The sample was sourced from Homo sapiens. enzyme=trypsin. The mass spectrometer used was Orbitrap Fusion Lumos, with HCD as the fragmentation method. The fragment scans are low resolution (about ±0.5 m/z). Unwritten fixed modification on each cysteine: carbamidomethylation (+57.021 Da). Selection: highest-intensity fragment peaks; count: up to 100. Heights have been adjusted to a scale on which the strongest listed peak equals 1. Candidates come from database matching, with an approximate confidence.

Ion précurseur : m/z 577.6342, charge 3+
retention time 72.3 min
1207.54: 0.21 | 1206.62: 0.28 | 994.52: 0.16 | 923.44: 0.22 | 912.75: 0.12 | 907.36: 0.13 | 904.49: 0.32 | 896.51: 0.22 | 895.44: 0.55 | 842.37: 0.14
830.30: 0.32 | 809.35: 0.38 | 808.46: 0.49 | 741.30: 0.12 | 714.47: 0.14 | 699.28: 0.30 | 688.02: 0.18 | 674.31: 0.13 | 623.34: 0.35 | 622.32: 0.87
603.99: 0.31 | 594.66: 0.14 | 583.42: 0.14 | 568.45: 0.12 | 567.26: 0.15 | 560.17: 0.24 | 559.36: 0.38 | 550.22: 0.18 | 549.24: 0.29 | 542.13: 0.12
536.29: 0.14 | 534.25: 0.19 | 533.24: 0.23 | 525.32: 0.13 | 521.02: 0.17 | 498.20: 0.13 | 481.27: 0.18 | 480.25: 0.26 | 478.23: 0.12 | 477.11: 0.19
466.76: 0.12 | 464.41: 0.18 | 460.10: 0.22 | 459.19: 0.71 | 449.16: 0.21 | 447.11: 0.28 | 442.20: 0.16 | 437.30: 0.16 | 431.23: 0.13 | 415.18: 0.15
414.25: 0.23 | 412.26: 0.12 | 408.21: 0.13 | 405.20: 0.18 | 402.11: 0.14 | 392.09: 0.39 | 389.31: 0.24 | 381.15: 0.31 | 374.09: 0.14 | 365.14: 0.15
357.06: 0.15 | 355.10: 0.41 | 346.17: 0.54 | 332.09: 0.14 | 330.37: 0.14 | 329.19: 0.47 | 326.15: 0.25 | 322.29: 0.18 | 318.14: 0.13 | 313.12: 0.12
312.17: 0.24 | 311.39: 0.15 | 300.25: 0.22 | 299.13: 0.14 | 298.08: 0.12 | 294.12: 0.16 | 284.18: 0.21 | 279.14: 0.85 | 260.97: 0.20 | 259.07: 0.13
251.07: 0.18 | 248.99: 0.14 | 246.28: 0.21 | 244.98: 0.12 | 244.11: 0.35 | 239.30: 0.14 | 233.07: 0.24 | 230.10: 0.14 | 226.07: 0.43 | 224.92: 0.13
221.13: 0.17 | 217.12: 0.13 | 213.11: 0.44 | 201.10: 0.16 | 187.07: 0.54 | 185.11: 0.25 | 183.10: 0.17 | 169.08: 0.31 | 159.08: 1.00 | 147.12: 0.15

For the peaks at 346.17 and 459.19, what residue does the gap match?
The residue mass of leucine or isoleucine (L/I) is 113.08, which matches the gap of 113.02.

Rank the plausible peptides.
VSGLPAPDVSWYLNGR, 0.99

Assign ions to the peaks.
immonium W 159.08
b2-H2O 169.08
b2 187.07
b3-H2O 226.07
b3 244.11
y3-NH3 or a4 329.19
y3 346.17
y4-NH3 442.20
y4 459.19
y4 13C 460.10
y8^2 498.20
b6 525.32
y10^2 603.99
y5 or b7 622.32
y12^2 688.02
y6 808.46
y7 895.44
y7 13C 896.51
b10 923.44
y8 994.52
y10 1206.62
y10 13C 1207.54

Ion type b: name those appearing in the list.
b2, b3, b6 and b10.

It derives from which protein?
Myotilin (MYOT, Q9UBF9), residues 273 to 288.